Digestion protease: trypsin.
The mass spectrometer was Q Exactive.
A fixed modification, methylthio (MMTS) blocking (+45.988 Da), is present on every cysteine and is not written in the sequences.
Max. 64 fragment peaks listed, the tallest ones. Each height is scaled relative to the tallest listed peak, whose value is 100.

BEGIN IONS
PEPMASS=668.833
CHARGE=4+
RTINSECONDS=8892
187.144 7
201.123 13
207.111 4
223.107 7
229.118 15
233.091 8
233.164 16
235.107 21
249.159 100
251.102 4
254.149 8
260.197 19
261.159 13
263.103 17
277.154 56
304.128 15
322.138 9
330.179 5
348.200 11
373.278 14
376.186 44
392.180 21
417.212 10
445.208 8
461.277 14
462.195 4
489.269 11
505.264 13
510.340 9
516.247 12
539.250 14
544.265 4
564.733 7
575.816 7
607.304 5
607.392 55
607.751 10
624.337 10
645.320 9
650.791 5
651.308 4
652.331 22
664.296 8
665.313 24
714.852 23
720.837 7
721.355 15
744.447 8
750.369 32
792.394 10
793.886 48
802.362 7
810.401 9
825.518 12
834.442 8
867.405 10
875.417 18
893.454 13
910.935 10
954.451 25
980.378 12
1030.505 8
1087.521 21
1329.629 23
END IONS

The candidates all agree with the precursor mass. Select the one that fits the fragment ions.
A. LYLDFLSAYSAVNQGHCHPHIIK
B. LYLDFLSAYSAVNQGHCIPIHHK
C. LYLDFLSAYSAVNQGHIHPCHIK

A.

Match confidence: 99%
Labelled peaks: 260.20 = y2 | 373.28 = y3 | 187.14 = y3(2+) | 510.34 = y4 | 607.39 = y5 | 744.45 = y6 | 893.45 = y7 | 1030.51 = y8 | 1087.52 = y9 | 544.27 = y9(2+) | 1329.63 = y11 | 665.31 = y11(2+) | 714.85 = y12(2+) | 750.37 = y13(2+) | 793.89 = y14(2+) | 875.42 = y15(2+) | 910.94 = y16(2+) | 954.45 = y17(2+) | 277.15 = b2 | 505.26 = b4 | 652.33 = b5 | 834.44 = b7-H2O | 249.16 = a2 | 624.34 = a5 | 201.12 = internal LS | 207.11 = internal AY-CO | 223.11 = internal YS-CO | 229.12 = internal LD | 233.09 = internal YS-H2O | 233.16 = internal FL-CO | 235.11 = internal AY | 251.10 = internal YS | 261.16 = internal FL | 263.10 = internal DF | 304.13 = internal SAY-H2O | 322.14 = internal SAY | 348.20 = internal PHI | 376.19 = internal LDF | 392.18 = internal YLD | 489.27 = internal LDFL | 539.25 = internal YLDF